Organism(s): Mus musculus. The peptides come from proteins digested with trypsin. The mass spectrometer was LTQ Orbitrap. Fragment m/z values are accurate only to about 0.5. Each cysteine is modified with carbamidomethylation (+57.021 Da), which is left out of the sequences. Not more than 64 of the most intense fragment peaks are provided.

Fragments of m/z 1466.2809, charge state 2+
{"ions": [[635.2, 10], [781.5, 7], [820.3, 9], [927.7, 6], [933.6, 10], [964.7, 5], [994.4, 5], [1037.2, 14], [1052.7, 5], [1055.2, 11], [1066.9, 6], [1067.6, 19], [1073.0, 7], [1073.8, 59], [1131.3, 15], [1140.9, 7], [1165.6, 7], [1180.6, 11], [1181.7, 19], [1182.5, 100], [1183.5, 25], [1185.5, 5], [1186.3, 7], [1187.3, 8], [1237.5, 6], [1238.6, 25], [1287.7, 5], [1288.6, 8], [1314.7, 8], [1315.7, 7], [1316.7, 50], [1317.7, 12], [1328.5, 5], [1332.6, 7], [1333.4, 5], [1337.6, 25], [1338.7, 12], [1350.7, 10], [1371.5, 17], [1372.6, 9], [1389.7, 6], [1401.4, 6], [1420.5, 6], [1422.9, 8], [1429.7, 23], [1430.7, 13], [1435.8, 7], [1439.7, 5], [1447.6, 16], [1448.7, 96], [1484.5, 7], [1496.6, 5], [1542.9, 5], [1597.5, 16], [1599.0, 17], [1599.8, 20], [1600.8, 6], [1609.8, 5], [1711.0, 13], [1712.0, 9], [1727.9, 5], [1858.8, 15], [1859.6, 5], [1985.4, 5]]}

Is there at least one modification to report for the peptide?
Modified: yes (a heavy SILAC label on K15 and a heavy SILAC label on K25).

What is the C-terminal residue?
Lysine, K.

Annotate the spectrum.
1182.5 is y10, 1316.7 is y11, 1429.7 is y12, 1542.9 is y13, 1599.8 is y14, 1727.9 is y15, 1858.8 is y16, 1073.8 is y18++, 1131.3 is y19++, 1238.6 is y21++, 1287.7 is y22++, 1337.6 is y23++, 1332.6 is b11, 1389.7 is b12, 1165.6 is y10-NH3, 1711.0 is y15-NH3, 1186.3 is b10-H2O, 1371.5 is b12-H2O, 1484.5 is b13-H2O, 1183.5 is y10 M+1, 1317.7 is y11 M+1, 1333.4 is b11 M+1, 1430.7 is y12 M+1, 1600.8 is y14 M+1, 1712.0 is y15-NH3 M+1

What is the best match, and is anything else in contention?
1) EEVVTIDTWMQGLLK[Label:13C(6)]PTCLYGQLPK[Label:13C(6)], very strong, 99%

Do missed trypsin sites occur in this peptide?
None present.

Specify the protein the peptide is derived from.
Glutathione S-transferase P 2 (Gstp2, P46425), residues 31 to 55 (not unique: other genes encoding it, 1).